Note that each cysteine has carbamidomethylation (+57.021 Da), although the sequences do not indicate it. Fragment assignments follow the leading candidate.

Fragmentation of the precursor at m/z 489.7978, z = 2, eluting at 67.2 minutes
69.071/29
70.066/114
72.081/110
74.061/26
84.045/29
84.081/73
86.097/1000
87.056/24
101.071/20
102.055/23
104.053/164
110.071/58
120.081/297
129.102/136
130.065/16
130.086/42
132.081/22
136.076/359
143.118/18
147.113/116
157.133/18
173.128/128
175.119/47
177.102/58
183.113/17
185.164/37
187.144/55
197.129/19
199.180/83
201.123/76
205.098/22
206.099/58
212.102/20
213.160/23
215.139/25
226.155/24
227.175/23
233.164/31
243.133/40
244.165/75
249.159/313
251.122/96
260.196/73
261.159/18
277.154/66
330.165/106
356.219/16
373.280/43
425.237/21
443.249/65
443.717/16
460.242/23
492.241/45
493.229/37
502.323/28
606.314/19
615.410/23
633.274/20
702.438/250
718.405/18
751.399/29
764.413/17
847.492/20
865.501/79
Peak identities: 147.113 (y1); 260.196 (y2); 373.280 (y3); 502.323 (y4); 615.410 (y5); 702.438 (y6); 865.501 (y7); 277.154 (b2); 606.314 (b5); 129.102 (y1-H2O); 130.086 (y1-NH3); 847.492 (y7-H2O); 249.159 (a2); 173.128 (internal SL-CO); 183.113 (internal SL-H2O); 199.180 (internal IL-CO); 201.123 (internal SL); 215.139 (internal LE-CO); 227.175 (internal IL); 243.133 (internal LE); 330.165 (internal SLE); 356.219 (internal LEI); 443.249 (internal SLEI); 493.229 (internal YSLE); 84.045 (E-H2O immonium); 84.081 (K-NH3 immonium); 86.097 (L/I immonium); 102.055 (E immonium); 136.076 (Y immonium)
Suggested sequence: IYSLEILK [high, 99%]
PTMs: none; Precursor error: +1.3 ppm; Intensity explained: 66%; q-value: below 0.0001; Observed mass: 977.581 Da

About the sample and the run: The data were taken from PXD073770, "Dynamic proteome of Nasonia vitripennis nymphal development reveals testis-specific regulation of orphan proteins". Source organism: Nasonia vitripennis. Peptides were produced with trypsin as the protease. The instrument was Q Exactive HF.